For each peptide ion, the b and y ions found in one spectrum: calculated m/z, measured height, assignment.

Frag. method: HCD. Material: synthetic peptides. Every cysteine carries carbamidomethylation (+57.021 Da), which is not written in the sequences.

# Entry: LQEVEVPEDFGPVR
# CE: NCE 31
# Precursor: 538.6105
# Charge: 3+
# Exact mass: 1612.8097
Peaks
1144.563,4 [y(10)];
1039.494,1 [b(9)];
1015.521,1 [y(9)];
916.452,30 [y(8)];
819.400,29 [y(7)];
698.372,20 [b(6)];
690.357,38 [y(6)];
622.320,1 [y(11)++];
599.304,19 [b(5)];
575.330,45 [y(5)];
508.264,4 [y(9)++];
470.261,30 [b(4)];
458.730,37 [y(8)++];
428.262,43 [y(4)];
371.240,16 [y(3)];
371.193,13 [b(3)];
288.169,4 [y(5)++];
274.187,1 [y(2)];
242.150,62 [b(2)];
214.634,2 [y(4)++];
186.124,24 [y(3)++];
175.119,100 [y(1)]

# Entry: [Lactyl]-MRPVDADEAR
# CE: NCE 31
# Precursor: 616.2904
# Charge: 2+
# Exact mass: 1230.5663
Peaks
1057.462,5 [b(9)];
986.425,17 [b(8)];
872.411,26 [y(8)];
857.382,31 [b(7)];
742.355,2 [b(6)];
676.290,4 [y(6)];
671.318,17 [b(5)];
561.263,28 [y(5)];
529.235,1 [b(9)++];
493.716,1 [b(8)++];
490.226,2 [y(4)];
436.709,3 [y(8)++];
375.199,34 [y(3)];
371.681,1 [b(6)++];
360.170,25 [b(2)];
246.156,38 [y(2)];
204.069,5 [b(1)];
175.119,100 [y(1)]

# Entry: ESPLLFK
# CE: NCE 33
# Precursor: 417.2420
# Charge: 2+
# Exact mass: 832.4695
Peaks
704.434,3 [y(6)];
687.371,4 [b(6)];
617.402,43 [y(5)];
520.349,52 [y(4)];
427.219,1 [b(4)];
407.265,65 [y(3)];
352.721,1 [y(6)++];
309.205,60 [y(5)++];
294.181,100 [y(2)];
217.082,5 [b(2)];
147.113,63 [y(1)]

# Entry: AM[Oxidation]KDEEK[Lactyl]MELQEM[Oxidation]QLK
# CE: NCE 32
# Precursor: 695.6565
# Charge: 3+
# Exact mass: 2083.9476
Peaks
1180.486,20 [b(9)];
1165.559,16 [y(9)];
1051.443,42 [b(8)];
1034.519,71 [y(8)];
920.403,38 [b(7)];
905.476,53 [y(7)];
792.392,74 [y(6)];
775.839,15 [b(12)++];
720.287,29 [b(6)];
711.318,11 [b(11)++];
683.341,6 [y(10)++];
664.333,100 [y(5)];
591.244,42 [b(5)];
590.747,45 [b(9)++];
583.283,13 [y(9)++];
535.291,27 [y(4)];
526.225,3 [b(8)++];
517.763,2 [y(8)++];
462.202,25 [b(4)];
460.705,45 [b(7)++];
388.255,19 [y(3)];
347.175,24 [b(3)];
332.670,8 [y(5)++];
268.149,21 [y(4)++];
260.197,22 [y(2)];
219.080,17 [b(2)];
147.113,86 [y(1)]

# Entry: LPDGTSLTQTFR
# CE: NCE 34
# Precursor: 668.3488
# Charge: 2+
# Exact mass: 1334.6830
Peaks
1222.606,22 [y(11)];
1125.553,100 [y(10)];
1010.527,68 [y(9)];
953.505,19 [y(8)];
852.457,56 [y(7)];
785.404,1 [b(8)];
765.425,24 [y(6)];
652.341,39 [y(5)];
611.807,55 [y(11)++];
571.272,3 [b(6)];
551.294,11 [y(4)];
484.240,2 [b(5)];
423.235,9 [y(3)];
383.193,4 [b(4)];
326.171,6 [b(3)];
322.187,5 [y(2)];
211.144,8 [b(2)];
175.119,11 [y(1)]

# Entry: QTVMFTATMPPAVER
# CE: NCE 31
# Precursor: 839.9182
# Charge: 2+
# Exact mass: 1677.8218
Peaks
1449.723,9 [y(13)];
1375.675,2 [b(13)];
1350.654,38 [y(12)];
1219.614,89 [y(11)];
1108.517,32 [b(10)];
1072.546,42 [y(10)];
1011.464,9 [b(9)];
971.498,27 [y(9)];
900.461,17 [y(8)];
799.413,13 [y(7)];
779.376,21 [b(7)];
725.365,10 [y(13)++];
668.373,49 [y(6)];
571.320,19 [y(5)];
474.267,31 [y(4)];
460.222,25 [b(4)];
403.230,13 [y(3)];
329.182,63 [b(3)];
230.114,71 [b(2)];
175.119,100 [y(1)]

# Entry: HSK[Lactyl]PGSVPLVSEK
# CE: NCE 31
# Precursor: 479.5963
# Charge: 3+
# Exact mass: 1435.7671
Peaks
915.515,1 [y(9)];
858.493,2 [y(8)];
771.461,7 [y(7)];
765.389,16 [b(7)];
672.393,100 [y(6)];
666.321,19 [b(6)];
579.289,11 [b(5)];
575.340,15 [y(5)];
537.801,1 [b(10)++];
462.256,67 [y(4)];
431.725,1 [b(8)++];
425.214,41 [b(3)];
383.198,13 [b(7)++];
363.187,20 [y(3)];
336.700,45 [y(6)++];
333.664,3 [b(6)++];
290.148,15 [b(5)++];
276.155,12 [y(2)];
261.637,9 [b(4)++];
225.098,19 [b(2)];
147.113,28 [y(1)]

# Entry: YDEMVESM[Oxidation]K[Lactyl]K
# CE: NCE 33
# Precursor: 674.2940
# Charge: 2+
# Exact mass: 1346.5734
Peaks
1184.517,22 [y(9)];
1069.490,24 [y(8)];
940.448,36 [y(7)];
809.407,71 [y(6)];
710.339,84 [y(5)];
581.296,57 [y(4)];
539.181,16 [b(4)];
494.264,15 [y(3)];
470.728,2 [y(7)++];
408.140,92 [b(3)];
405.207,2 [y(6)++];
347.229,35 [y(2)];
279.098,100 [b(2)];
147.113,10 [y(1)]